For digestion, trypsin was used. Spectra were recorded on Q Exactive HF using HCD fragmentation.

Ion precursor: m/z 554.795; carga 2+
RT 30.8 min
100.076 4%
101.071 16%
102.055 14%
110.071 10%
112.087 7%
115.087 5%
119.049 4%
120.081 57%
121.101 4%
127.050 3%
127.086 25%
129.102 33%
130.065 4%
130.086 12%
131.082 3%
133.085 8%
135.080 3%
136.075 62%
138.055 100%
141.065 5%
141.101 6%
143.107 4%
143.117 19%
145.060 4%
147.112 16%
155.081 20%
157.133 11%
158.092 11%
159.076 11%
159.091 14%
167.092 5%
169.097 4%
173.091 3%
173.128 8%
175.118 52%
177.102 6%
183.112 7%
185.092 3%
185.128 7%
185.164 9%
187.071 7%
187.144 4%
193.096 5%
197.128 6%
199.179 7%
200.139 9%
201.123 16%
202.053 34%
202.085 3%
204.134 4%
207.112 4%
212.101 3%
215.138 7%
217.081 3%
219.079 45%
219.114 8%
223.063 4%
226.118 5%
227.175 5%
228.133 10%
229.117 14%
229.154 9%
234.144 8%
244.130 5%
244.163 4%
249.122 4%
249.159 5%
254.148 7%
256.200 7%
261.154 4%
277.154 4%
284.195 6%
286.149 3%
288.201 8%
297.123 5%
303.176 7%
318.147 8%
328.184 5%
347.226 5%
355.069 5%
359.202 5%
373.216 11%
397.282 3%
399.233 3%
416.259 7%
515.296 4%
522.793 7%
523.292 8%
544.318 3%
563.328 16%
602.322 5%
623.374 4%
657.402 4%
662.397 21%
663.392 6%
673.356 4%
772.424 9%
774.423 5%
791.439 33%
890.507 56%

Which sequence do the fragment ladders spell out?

Precursor m/z 554.795 at 2+ works out to 1107.575 Da neutral mass.

y series, reading in from the C-terminus, initial value water plus a proton (19.018):
y1 175.118: +156.100 = R
y2 303.176: +128.058 = Q
y3 416.259: +113.083 = L/I
y4 563.328: +147.069 = F
y5 662.397: +99.069 = V
y6 791.439: +129.042 = E
y7 890.507: +99.068 = V
Step from the final y ion to the whole peptide (MH+): 218.08 = possibly A + M(+15.99), or M + S

Starting from a proton (1.007), the b series reads from the N-terminus:
b2 219.079: +218.072 = possibly A + M(+15.99), or M + S
b3 318.147: +99.068 = V

Together the steps give <218.072>VEVFLQR, with each open stretch written as its mass. Read L as L or I.

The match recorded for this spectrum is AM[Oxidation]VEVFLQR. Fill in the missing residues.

AM[Oxidation] accounts for the 218.072 gap (calc. 218.073).
The whole peptide comes to 1107.575 Da, against 1107.575 measured.

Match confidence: confident, 99%
Peaks accounted for: {"101.071": "imm. Q", "102.055": "imm. E", "112.087": "imm. R-NH3", "120.081": "imm. F", "155.081": "b2-CH4SO", "158.092": "y1-NH3", "175.118": "y1", "219.079": "b2", "254.148": "b3-CH4SO", "286.149": "y2-NH3", "303.176": "y2", "318.147": "b3", "328.184": "VEV internal", "399.233": "y3-NH3", "416.259": "y3", "522.793": "precursor-CH4SO²⁺", "523.292": "precursor-CH4SO²⁺ isotope", "563.328": "y4", "662.397": "y5", "791.439": "y6", "890.507": "y7"}